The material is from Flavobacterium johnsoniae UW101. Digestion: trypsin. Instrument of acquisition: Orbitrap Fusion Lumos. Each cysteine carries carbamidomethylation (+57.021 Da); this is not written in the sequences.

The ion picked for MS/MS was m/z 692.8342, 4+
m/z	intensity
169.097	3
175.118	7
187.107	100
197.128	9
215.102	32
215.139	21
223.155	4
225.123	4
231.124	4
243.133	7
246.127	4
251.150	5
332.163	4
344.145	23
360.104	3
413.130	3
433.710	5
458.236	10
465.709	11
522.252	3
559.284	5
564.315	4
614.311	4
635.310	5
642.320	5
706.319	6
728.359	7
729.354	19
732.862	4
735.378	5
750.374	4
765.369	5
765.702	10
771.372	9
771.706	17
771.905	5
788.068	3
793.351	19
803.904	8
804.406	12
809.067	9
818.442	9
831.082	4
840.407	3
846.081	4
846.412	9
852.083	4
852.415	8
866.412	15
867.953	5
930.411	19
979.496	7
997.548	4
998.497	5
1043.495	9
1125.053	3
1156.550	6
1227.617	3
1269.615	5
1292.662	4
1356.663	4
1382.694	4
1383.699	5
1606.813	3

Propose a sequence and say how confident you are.
  DVEIEDDAFKHIEAIIHSM[Oxidation]TPGER, 0.99

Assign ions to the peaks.
175.118 [y1], 187.107 [a2], 215.102 [b2], 215.139 [int(EI-CO)], 223.155 [int(HI-CO)], 225.123 [int(EI-H2O)], 243.133 [int(EI)], 251.150 [int(HI)], 344.145 [b3], 360.104 [int(EDD)], 433.710 [y8-CH4SO²⁺], 458.236 [y4], 465.709 [y8²⁺], 522.252 [y9²⁺], 559.284 [y5], 614.311 [y11²⁺], 642.320 [y6-CH4SO], 706.319 [y6], 728.359 [y19³⁺], 729.354 [y7-CH4SO], 735.378 [y13²⁺], 771.905 [y14-CH4SO²⁺], 793.351 [y7], 803.904 [y14²⁺], 804.406 [y14²⁺ iso1], 809.067 [y21³⁺], 852.083 [y22³⁺], 852.415 [y22³⁺ iso1], 866.412 [y8-CH4SO], 867.953 [y15²⁺], 930.411 [y8], 979.496 [b17-H2O²⁺], 1043.495 [y9], 1156.550 [y20²⁺], 1227.617 [y11], 1292.662 [y12-CH4SO], 1356.663 [y12], 1606.813 [y14]

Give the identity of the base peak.
m/z 187.107 is assigned as a2, that is, the first 2 residues (DV), charge 1+, minus CO.

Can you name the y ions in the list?
y1, y4, y5, y6, y7, y8, y9, y11, y12, y13, y14, y15, y19, y20, y21 and y22.

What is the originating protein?
Signal recognition particle protein (ffh, A5FNE4), residues 361 to 384.

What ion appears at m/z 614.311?
You are looking at y11²⁺ at m/z 614.311, which corresponds to the last 11 residues (AIIHSMTPGER), charge 2+.